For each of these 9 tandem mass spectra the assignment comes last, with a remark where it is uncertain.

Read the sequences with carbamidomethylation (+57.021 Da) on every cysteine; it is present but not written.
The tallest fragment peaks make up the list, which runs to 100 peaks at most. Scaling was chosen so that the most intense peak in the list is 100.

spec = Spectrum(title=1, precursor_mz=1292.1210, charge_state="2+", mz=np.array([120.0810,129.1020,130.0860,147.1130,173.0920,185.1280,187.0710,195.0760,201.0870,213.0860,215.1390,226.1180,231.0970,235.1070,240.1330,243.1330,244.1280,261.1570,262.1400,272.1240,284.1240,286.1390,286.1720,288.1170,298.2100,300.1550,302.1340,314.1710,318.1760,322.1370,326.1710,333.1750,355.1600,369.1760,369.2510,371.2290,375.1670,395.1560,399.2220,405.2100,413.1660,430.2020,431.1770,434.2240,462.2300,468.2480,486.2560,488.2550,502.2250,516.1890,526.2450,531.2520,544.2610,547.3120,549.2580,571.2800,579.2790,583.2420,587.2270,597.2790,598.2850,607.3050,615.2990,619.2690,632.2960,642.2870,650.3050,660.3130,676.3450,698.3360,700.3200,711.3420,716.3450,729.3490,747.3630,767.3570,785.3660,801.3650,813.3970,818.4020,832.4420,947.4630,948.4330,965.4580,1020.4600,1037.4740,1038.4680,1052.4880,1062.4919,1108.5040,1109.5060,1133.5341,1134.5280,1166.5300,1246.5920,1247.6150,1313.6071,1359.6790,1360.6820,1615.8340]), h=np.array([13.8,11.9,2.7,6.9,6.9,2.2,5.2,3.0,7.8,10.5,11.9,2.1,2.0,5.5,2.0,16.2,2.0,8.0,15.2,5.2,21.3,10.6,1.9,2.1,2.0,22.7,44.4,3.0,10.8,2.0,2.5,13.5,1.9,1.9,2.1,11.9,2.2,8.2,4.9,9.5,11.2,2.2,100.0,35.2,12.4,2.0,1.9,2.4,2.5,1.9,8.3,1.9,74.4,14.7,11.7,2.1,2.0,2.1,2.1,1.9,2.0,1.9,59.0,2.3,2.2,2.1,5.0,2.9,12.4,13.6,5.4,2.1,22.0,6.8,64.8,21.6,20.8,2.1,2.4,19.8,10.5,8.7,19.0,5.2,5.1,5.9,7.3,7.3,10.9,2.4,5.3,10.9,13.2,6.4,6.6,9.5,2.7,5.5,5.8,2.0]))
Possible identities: {"IEGVFSGTMSFLFNSFAPTSGSGGGK with an M+1 precursor": "98%"}
Annotation: 747.36 is y(9); 300.16 is b(3); 818.40 is y(10); 948.43 is y(11)-NH3; 243.13 is b(2); 120.08 is immonium F; 462.23 is y(6); 129.10 is y(1)-H2O; 215.14 is a(2); 371.23 is a(4); 549.26 is y(7); 1133.53 is y(23)-NH3 2+; 318.18 is y(4); 286.14 is EGV internal; 405.21 is y(5); 947.46 is y(11)-H2O; 261.16 is y(3); 1052.49 is y(12); 147.11 is y(1); 729.35 is y(9)-H2O; 1166.53 is y(13); 965.46 is y(11); 650.31 is y(8); 399.22 is b(4); 130.09 is y(1)-NH3; 1313.61 is y(14); 632.30 is y(8)-H2O; 801.37 is y(10)-NH3; 244.13 is y(3)-NH3; 531.25 is y(7)-H2O

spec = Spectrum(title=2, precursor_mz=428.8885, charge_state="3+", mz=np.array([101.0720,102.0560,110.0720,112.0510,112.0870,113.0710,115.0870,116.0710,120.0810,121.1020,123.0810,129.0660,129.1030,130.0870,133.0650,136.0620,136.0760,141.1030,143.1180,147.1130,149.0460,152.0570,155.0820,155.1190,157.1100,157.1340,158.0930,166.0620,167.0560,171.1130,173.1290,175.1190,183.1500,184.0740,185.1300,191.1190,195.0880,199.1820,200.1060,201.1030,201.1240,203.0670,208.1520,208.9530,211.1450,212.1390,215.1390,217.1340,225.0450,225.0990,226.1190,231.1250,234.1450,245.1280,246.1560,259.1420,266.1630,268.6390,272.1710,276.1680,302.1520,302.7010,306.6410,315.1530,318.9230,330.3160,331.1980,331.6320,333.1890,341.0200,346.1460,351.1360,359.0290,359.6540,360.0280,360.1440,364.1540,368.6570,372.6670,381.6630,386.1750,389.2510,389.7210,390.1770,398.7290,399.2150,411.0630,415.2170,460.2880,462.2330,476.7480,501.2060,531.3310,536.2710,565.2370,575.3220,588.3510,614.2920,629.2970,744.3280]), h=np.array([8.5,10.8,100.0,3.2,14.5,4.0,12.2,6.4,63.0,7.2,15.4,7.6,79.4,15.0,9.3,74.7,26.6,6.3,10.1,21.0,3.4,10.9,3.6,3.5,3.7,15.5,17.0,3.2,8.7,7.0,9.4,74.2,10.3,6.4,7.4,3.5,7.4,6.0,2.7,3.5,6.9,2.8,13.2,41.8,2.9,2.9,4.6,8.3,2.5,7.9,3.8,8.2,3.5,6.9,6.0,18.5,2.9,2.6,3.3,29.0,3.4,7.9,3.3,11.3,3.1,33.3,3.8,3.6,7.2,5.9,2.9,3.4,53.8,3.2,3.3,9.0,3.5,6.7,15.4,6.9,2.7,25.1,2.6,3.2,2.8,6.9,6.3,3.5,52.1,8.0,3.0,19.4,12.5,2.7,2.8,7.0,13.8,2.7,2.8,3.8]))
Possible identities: {"KHSDNNGAAITR with an M+1 precursor": "98%"}
Annotation: 110.07 is immonium H; 175.12 is y(1); 460.29 is y(4); 276.17 is y(2); 389.25 is y(3); 259.14 is y(2)-NH3; 158.09 is y(1)-NH3; 112.09 is immonium R-NH3; 588.35 is y(6); 531.33 is y(5); 368.66 is b(7)-NH3 2+; 157.11 is y(1)-H2O; 266.16 is b(2); 565.24 is b(5)-NH3; 200.11 is GAA internal

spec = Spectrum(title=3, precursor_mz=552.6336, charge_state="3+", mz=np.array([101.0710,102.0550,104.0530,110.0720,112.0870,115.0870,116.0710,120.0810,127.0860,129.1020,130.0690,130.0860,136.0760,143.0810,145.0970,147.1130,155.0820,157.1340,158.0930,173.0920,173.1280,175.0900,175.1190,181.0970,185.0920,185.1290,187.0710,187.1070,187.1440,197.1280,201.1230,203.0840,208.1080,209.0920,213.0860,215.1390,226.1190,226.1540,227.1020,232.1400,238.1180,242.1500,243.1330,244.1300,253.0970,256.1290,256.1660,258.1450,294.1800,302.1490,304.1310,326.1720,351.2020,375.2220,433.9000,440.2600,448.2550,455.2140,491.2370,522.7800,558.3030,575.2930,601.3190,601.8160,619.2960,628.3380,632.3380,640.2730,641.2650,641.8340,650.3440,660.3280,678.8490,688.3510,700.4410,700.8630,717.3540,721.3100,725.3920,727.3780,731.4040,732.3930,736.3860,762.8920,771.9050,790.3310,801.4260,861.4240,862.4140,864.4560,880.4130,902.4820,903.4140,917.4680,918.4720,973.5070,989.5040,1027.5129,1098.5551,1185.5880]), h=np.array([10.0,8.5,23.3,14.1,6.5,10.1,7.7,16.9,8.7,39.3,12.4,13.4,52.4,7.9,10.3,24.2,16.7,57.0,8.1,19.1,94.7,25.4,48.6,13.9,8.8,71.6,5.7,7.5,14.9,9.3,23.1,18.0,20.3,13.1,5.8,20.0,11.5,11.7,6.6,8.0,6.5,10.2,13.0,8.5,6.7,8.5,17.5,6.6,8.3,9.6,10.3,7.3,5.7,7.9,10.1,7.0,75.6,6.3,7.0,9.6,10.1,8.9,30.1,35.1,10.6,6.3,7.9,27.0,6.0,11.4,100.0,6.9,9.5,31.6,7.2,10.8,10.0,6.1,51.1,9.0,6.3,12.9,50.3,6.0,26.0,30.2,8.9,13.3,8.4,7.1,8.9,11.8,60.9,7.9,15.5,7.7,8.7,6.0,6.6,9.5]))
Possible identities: {"LAATPSAYRPPAAAE[+14.0157]R": "85%"}
Annotation: 650.34 is y(12) 2+; 185.13 is b(2); 157.13 is a(2); 136.08 is immonium Y; 725.39 is y(7); 736.39 is y(14) 2+; 175.12 is y(1); 601.82 is y(11) 2+; 771.91 is y(15) 2+; 256.17 is b(3); 732.39 is b(15)-H2O 2+; 226.12 is AAT-H2O internal; 641.83 is y(12)-NH3 2+; 700.86 is y(13) 2+; 558.30 is y(10) 2+; 522.78 is y(9) 2+; 1185.59 is y(11)-NH3; 727.38 is y(14)-H2O 2+; 575.29 is PSAYR internal; 244.13 is AAT internal; 256.13 is PSA internal; 158.09 is y(1)-NH3; 864.46 is y(8)-NH3; 1098.56 is y(10)-NH3; 112.09 is immonium R-NH3; 238.12 is PSA-H2O internal; 628.34 is y(6); 762.89 is y(15)-H2O 2+

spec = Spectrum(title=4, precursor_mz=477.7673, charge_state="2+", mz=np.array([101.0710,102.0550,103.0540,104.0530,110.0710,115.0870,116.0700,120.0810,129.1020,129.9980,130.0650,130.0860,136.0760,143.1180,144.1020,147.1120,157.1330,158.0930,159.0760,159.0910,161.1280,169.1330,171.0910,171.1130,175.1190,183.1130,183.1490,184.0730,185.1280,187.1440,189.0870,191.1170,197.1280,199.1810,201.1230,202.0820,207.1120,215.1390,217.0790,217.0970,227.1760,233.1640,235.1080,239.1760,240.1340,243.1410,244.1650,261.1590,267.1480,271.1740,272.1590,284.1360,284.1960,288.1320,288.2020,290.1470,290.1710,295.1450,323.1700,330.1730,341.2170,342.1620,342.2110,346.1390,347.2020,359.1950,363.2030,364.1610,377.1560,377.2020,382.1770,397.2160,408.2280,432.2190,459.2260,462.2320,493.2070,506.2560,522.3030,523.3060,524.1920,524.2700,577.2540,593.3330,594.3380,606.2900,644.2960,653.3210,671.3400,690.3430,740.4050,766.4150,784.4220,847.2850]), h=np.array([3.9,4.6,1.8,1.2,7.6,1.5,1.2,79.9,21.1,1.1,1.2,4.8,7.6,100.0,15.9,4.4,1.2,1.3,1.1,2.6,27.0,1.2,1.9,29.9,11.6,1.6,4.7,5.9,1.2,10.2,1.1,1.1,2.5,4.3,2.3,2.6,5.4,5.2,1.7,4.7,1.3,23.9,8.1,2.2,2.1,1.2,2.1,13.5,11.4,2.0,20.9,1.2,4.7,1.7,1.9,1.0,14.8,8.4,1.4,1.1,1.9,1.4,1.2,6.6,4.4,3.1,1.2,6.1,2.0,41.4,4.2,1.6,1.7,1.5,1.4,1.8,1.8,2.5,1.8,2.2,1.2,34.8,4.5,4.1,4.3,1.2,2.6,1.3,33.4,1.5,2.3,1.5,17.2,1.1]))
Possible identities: {"GLLFFSE[+14.0157]K": "90%"}
Annotation: 143.12 is a(2); 120.08 is immonium F; 377.20 is y(3); 524.27 is y(4); 671.34 is y(5); 171.11 is b(2); 233.16 is LF-CO internal; 129.10 is y(1)-H2O; 272.16 is y(2)-H2O; 784.42 is y(6); 290.17 is y(2); 261.16 is LF internal; 267.15 is FF-CO internal; 295.15 is FF internal; 235.11 is FS internal; 207.11 is FS-CO internal; 130.09 is y(1)-NH3; 284.20 is b(3); 217.10 is FS-H2O internal; 147.11 is y(1); 199.18 is LL-CO internal; 382.18 is FFS internal; 359.20 is y(3)-H2O; 506.26 is y(4)-H2O; 408.23 is LFF internal; 766.42 is y(6)-H2O; 227.18 is LL internal; 653.32 is y(5)-H2O

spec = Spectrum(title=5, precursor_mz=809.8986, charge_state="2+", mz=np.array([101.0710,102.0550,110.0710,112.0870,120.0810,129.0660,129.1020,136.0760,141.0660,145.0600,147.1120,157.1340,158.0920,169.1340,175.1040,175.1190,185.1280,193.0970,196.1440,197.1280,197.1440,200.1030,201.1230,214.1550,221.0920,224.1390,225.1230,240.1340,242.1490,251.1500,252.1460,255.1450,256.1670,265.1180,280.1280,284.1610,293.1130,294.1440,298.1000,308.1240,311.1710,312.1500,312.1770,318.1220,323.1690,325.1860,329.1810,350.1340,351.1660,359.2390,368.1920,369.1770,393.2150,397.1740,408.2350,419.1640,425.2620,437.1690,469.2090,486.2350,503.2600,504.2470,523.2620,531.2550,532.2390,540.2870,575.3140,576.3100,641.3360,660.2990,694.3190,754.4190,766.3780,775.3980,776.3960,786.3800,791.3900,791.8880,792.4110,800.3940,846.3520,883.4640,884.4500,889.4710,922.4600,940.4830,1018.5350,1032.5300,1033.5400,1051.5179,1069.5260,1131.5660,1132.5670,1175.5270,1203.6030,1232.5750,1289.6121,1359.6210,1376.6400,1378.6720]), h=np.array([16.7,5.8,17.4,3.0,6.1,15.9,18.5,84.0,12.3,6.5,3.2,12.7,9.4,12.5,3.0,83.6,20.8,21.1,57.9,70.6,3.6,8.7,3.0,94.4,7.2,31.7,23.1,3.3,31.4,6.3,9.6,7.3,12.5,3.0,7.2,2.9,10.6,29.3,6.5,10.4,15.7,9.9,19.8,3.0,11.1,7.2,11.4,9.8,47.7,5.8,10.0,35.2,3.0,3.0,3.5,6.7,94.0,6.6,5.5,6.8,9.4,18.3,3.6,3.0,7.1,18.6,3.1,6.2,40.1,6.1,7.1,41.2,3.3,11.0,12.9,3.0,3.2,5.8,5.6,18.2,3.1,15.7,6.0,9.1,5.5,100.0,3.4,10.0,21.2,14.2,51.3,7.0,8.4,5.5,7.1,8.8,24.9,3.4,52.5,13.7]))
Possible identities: {"QLSGYEGEITDLHR with an M+1 precursor": "99%"}
Annotation: 940.48 is y(8); 214.16 is a(2); 425.26 is y(3); 136.08 is immonium Y; 175.12 is y(1); 1376.64 is y(12); 1069.53 is y(9); 754.42 is y(6); 641.34 is y(5); 369.18 is b(4)-NH3; 224.14 is b(2)-H2O; 242.15 is b(2); 1289.61 is y(11); 225.12 is b(2)-NH3; 193.10 is GY-CO internal; 312.18 is y(2); 540.29 is y(4); 800.39 is precursor-H2O 2+; 110.07 is immonium H; 101.07 is a(1); 883.46 is y(7); 311.17 is b(3)-H2O; 1051.52 is y(9)-H2O; 329.18 is b(3); 293.11 is YE internal; 308.12 is SGY internal; 368.19 is b(4)-H2O; 350.13 is GYE internal; 158.09 is y(1)-NH3; 221.09 is GY internal; 532.24 is b(5)-NH3; 437.17 is SGYE internal; 145.06 is SG internal; 251.15 is LH internal; 660.30 is b(6)-H2O; 102.06 is immonium E; 1175.53 is b(11)-H2O; 523.26 is y(4)-NH3; 408.24 is y(3)-NH3; 1359.62 is y(12)-NH3; 112.09 is immonium R-NH3; 265.12 is YE-CO internal; 201.12 is LS internal; 531.26 is b(5)-H2O

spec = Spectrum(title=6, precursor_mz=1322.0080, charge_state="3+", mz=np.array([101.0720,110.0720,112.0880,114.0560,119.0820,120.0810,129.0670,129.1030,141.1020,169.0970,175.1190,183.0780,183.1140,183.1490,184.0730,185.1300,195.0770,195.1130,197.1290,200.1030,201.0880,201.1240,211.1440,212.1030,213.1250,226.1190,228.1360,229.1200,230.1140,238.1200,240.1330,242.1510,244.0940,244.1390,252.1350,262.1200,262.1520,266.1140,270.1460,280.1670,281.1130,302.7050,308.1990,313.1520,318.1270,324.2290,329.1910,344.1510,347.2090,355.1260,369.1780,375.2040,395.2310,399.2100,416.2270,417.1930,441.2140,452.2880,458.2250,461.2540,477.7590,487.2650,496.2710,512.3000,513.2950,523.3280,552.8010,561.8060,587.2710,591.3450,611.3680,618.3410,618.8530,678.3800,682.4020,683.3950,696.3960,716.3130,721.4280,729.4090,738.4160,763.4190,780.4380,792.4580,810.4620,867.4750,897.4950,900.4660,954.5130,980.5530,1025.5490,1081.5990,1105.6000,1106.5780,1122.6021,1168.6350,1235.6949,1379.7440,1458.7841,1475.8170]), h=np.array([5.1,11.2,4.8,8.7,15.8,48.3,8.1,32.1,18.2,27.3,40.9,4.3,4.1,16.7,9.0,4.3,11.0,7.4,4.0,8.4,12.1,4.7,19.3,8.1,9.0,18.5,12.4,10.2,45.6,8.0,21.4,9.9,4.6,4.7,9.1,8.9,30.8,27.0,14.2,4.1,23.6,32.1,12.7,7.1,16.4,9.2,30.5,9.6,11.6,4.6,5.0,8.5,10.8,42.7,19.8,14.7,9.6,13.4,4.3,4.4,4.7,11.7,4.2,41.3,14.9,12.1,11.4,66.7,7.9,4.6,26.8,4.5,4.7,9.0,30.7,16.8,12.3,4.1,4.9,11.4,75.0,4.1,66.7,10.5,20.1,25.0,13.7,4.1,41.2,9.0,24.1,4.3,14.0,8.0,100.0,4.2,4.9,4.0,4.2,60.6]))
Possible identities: {"MWVVESAS[+79.9663]PSPSAPATPLLQASSLPPLSTLSPPVASPGR with an M+1 precursor": "55%", "MWVVES[+79.9663]ASPSPSAPATPLLQASSLPPLSTLSPPVASPGR with an M+1 precursor": "15%", "MWVVESASPS[+79.9663]PSAPATPLLQASSLPPLSTLSPPVASPGR with an M+1 precursor": "15%"}
The doubt is over which residue is modified.
Annotation, taking the likeliest candidate: 738.42 is y(15) 2+; 780.44 is y(8); 1475.82 is y(15); 175.12 is y(1); 329.19 is y(3); 867.48 is y(9); 240.13 is APA internal; 416.23 is y(4); 683.40 is y(7); 318.13 is b(2); 417.19 is b(3); 270.15 is PAT internal; 452.29 is PLLQ internal; 308.20 is LPP internal; 523.33 is PLLQA internal; 487.27 is y(5); 729.41 is y(15)-H2O 2+; 395.23 is SLPP internal; 324.23 is PLL internal; 252.14 is PAT-H2O internal; 980.55 is y(10); 200.10 is y(4)-NH3 2+; 313.15 is ASPG internal; 101.07 is immonium Q; 369.18 is PSPS internal; 112.09 is immonium R-NH3; 244.14 is y(5) 2+; 1081.60 is y(11); 1458.78 is y(15)-NH3; 1168.64 is y(12); 763.42 is y(8)-NH3

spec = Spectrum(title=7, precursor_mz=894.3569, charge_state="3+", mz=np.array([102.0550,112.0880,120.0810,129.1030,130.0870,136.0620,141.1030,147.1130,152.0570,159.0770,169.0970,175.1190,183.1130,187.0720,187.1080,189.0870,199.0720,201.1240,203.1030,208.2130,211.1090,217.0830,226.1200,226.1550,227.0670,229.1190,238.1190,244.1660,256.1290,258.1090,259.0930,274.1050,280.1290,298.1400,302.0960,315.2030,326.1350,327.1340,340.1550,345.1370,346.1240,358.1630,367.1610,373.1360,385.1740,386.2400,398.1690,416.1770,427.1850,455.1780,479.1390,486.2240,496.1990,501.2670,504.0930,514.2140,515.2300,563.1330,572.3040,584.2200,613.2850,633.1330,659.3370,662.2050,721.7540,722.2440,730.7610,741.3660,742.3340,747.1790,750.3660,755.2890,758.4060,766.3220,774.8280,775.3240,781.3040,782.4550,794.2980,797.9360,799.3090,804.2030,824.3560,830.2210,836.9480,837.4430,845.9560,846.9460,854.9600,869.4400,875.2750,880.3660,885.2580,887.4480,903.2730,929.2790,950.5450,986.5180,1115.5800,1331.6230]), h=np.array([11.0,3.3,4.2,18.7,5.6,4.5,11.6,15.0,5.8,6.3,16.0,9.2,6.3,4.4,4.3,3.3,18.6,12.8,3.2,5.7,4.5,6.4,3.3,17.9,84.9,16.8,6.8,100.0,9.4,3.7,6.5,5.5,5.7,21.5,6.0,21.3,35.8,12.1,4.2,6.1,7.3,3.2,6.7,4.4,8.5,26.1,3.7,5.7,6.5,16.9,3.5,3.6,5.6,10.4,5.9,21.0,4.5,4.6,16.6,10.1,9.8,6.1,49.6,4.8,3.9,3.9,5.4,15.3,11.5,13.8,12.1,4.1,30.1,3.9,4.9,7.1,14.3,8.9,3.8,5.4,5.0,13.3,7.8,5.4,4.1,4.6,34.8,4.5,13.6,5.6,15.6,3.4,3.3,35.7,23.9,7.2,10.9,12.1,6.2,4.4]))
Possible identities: {"M[+15.9949]S[+79.9663]DVEENT[+79.9663]VPASEEVEVSADAAPK with an M+1 precursor": "75%", "M[+15.9949]S[+79.9663]DVEEN[+0.9840]T[+79.9663]VPASEEVEVSADAAPK": "15%"}
The 1 Da shift has two readings: isotope or deamidation.
Annotation, taking the likeliest candidate: 244.17 is y(2); 659.34 is y(7); 887.45 is y(9); 758.41 is y(8); 386.24 is y(4); 315.20 is y(3); 514.21 is PASEE internal; 129.10 is y(1)-H2O; 226.16 is y(2)-H2O; 572.30 is y(6); 147.11 is y(1); 986.52 is y(10); 750.37 is y(15) 2+; 102.06 is immonium E; 501.27 is y(5); 613.29 is PASEEV internal; 256.13 is PAS internal; 385.17 is PASE internal; 346.12 is SEE internal; 238.12 is PAS-H2O internal; 130.09 is y(1)-NH3; 869.44 is y(9)-H2O; 274.11 is SAD internal; 1331.62 is y(13); 373.14 is EEN internal; 258.11 is ADA internal; 358.16 is VEE internal

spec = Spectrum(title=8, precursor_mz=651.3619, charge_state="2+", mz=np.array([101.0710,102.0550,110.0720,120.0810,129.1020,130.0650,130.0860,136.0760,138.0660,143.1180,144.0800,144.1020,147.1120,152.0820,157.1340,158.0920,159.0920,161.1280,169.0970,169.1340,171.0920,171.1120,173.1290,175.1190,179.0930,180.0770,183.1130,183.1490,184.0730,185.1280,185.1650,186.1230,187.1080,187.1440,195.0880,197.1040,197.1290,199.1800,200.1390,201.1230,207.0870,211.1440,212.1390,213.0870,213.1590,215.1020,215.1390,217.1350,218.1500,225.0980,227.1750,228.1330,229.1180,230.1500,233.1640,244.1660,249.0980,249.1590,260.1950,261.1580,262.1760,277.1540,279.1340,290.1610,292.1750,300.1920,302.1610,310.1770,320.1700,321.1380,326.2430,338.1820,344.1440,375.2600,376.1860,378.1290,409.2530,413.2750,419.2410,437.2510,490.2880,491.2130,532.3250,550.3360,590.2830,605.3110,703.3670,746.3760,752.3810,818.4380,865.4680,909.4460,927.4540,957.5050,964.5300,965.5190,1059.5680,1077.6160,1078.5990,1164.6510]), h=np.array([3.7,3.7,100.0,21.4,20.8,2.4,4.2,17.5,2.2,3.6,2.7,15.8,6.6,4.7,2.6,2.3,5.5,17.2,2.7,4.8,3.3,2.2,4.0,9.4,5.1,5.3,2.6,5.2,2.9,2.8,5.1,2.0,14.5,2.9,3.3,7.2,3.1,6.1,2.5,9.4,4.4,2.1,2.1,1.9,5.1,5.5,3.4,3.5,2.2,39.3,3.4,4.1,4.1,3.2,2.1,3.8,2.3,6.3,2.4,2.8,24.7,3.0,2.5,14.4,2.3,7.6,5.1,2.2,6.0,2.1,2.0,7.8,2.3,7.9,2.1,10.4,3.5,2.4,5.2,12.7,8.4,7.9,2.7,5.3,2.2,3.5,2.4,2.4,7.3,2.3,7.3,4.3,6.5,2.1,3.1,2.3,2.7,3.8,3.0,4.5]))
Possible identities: no reliable match

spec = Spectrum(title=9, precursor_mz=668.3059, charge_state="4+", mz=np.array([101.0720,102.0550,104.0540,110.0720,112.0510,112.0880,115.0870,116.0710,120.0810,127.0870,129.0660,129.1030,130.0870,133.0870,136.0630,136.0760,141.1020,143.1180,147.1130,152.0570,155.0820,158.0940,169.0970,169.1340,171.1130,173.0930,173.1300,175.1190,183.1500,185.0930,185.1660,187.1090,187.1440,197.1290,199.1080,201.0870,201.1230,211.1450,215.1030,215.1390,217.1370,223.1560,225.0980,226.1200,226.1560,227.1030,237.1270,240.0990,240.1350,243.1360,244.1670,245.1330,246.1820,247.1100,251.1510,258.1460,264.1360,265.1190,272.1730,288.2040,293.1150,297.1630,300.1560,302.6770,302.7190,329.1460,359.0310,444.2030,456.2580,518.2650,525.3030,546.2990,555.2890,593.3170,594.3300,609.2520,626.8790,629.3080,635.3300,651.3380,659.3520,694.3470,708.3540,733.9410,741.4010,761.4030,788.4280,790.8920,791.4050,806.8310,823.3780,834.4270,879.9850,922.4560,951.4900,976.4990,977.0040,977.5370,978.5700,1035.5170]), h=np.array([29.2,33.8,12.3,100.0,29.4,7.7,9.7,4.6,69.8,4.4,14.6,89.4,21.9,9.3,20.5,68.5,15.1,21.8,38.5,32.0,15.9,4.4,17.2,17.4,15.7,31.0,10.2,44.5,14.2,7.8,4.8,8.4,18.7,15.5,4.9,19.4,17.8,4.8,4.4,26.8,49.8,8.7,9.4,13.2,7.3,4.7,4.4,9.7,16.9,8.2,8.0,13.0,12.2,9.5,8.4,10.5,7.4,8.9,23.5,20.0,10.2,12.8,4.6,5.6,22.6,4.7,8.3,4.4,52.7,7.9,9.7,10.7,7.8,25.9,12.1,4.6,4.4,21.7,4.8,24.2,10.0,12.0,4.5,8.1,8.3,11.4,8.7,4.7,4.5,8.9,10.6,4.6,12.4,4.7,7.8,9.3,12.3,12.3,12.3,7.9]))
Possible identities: {"GSNTPGRQS[+79.9663]PGHHIELVDDHPSPR": "45%", "GSNT[+79.9663]PGRQSPGHHIELVDDHPSPR": "30%", "GS[+79.9663]NTPGRQSPGHHIELVDDHPSPR": "10%"}
The doubt is over which residue is modified.
Annotation, taking the likeliest candidate: 110.07 is immonium H; 456.26 is y(4); 175.12 is y(1); 102.06 is immonium E; 101.07 is immonium Q; 593.32 is y(5); 272.17 is y(2); 297.16 is y(5) 2+; 823.38 is y(7); 1035.52 is y(9); 518.27 is y(9) 2+; 112.09 is immonium R-NH3; 922.46 is y(8); 708.35 is y(6); 158.09 is y(1)-NH3

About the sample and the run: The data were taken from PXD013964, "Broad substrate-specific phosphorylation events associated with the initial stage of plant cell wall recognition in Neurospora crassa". Source organism: Neurospora crassa. Proteins were digested with trypsin. Instrument | Q Exactive.